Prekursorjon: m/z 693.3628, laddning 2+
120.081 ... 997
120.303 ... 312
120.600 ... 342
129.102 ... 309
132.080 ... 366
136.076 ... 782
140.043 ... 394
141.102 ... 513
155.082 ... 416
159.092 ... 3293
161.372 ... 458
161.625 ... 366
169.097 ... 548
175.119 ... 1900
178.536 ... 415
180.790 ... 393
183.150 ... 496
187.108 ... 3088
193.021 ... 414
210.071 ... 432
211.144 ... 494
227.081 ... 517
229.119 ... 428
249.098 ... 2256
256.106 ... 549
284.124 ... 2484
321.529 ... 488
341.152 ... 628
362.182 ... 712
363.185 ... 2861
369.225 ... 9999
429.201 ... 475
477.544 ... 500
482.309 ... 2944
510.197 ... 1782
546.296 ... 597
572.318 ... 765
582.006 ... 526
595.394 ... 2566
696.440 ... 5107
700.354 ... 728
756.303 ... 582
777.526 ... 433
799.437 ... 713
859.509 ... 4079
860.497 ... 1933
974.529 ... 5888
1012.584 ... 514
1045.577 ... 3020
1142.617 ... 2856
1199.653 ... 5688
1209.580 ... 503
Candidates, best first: {"WGPADYTLLPPR": "secure"}
Monoisotopic mass: 1384.7139 Da | Precursor mass error: -2.1 ppm | Cleavages seen: 10 of 11 | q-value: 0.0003 | Protein's organism: Trichoplusia ni | Measured neutral mass: 1384.711 Da | Residues whose order the peaks leave open: none
What each peak is: 175.119 y_1; 369.225 y_3; 482.309 y_4; 595.394 y_5; 696.440 y_6; 859.509 y_7; 974.529 y_8; 1045.577 y_9; 1142.617 y_10; 1199.653 y_11; 141.102 internal PA-CO; 155.082 internal GP; 169.097 internal PA; 183.150 internal LP-CO; 211.144 internal LP; 284.124 internal PAD; 136.076 immonium Y; 159.092 immonium W

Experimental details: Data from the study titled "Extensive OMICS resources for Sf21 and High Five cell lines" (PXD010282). Species listed for the study: Spodoptera frugiperda and Trichoplusia ni. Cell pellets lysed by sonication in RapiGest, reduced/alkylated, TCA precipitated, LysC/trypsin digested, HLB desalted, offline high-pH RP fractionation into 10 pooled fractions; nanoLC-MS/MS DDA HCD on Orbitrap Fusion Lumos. The sample: strain: High Five; material: cells; extract: tryptic peptides, high pH reversed-phase prefractionated; method: MaxQuant Andromeda peak list, HCD FTMS. For digestion, trypsin was used. Where isotope peaks gave a fragment's charge, it was converted to its singly charged m/z.